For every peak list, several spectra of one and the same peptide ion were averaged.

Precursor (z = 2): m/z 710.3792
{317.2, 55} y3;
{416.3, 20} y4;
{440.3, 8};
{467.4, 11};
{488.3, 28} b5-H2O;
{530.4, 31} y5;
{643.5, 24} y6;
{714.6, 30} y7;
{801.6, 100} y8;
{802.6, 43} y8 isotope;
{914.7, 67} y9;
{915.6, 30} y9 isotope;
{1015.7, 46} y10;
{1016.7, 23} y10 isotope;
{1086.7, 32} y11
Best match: EGM(ox)ATLSALNVLGK
Confidence in the match: near certain, 99%
Modified residues: oxidation on M3
Share of listed intensity explained: 97%
Cleavages seen: 9 of 13

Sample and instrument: Sample source (organism): Zea mays. Fragmentation mode: HCD. The fragment scans are low resolution (about ±0.5 m/z).